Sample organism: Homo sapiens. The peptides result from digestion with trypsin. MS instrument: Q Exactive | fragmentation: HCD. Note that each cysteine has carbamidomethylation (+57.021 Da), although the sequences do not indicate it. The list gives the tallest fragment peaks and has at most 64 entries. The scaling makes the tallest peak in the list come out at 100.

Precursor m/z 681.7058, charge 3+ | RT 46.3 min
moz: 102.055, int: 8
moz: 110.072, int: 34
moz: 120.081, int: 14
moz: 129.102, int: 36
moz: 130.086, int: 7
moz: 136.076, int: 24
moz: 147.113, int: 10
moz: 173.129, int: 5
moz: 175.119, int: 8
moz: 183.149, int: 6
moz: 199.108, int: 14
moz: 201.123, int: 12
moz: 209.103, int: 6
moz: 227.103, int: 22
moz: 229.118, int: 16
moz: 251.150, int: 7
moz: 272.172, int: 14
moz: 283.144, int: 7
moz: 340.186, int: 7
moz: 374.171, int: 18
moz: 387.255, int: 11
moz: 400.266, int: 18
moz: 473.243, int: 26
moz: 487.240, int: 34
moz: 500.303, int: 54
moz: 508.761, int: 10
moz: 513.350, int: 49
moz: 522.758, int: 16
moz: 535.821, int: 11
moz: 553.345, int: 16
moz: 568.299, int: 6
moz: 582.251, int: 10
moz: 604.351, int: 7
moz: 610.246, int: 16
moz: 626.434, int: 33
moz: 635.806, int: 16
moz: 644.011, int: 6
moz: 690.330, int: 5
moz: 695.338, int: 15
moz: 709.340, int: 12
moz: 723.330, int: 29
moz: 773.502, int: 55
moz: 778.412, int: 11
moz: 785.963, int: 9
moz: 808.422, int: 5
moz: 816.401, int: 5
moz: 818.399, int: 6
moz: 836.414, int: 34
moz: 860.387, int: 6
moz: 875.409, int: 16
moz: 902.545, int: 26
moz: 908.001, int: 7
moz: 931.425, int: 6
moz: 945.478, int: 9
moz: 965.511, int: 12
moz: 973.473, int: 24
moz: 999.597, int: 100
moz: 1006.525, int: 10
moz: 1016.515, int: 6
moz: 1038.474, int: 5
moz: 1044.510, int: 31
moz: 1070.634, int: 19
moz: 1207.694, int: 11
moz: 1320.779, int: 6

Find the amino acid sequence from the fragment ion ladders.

With a charge of 3+, the precursor at m/z 681.7058 amounts to 2042.096 Da as a neutral molecule.

The y ions, taken from the C-terminus, build up from water plus a proton (19.018):
y1 175.119: +156.101 = R
y2 272.172: +97.053 = P
y3 400.266: +128.094 = K
y4 513.350: +113.084 = L/I
y5 626.434: +113.084 = L/I
y6 773.502: +147.068 = F
y7 902.545: +129.043 = E
y8 999.597: +97.052 = P
y9 1070.634: +71.037 = A
y10 1207.694: +137.060 = H
y11 1320.779: +113.085 = L/I
Remaining mass between the last y ion and MH+: 722.32 = a gap that this step does not resolve

Start at 1.007 (a proton) and follow the b series from the N-terminus:
b2 229.118: +228.111 = tentatively D + L/I, or E + V, or M + P, order unknown
b? 610.246: +381.128 = a gap that this step does not resolve
b? 723.330: +113.084 = L/I
b? 836.414: +113.084 = L/I
b? 973.473: +137.059 = H
b? 1044.510: +71.037 = A

These steps get as far as [228.111][381.128]LLHAPEFLLKPR, leaving the gaps open. Read L as L or I.

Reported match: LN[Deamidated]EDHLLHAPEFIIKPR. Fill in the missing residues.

Gap 228.111 -> LN[Deamidated] (228.111)
Gap 381.128 -> EDH (381.128)
The peptide's calculated mass is 2042.095 Da.

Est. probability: 0.99
Fragment matches: y1 (175.12); y2 (272.17); y3 (400.27); y4 (513.35); y5 (626.43); y6 (773.50); y6^2+ (387.26); y7 (902.55); y8 (999.60); y8^2+ (500.30); y9 (1070.63); y9^2+ (535.82); y10 (1207.69); y10^2+ (604.35); y11 (1320.78); y13^2+ (785.96); y15^2+ (908.00); y16^2+ (965.51); y16^3+ (644.01); b2 (229.12); b5 (610.25); b6 (723.33); b7 (836.41); b8 (973.47); b8^2+ (487.24); b9 (1044.51); b9^2+ (522.76); b11^2+ (635.81); b12^2+ (709.34); b7-H2O (818.40); a2 (201.12); a5 (582.25); a6 (695.34); a7 (808.42); a8 (945.48); a9 (1016.52); internal-PE-CO (199.11); internal-HA (209.10); internal-PE (227.10); internal-HL (251.15); internal-PEF (374.17); immonium E (102.06); immonium H (110.07); immonium F (120.08)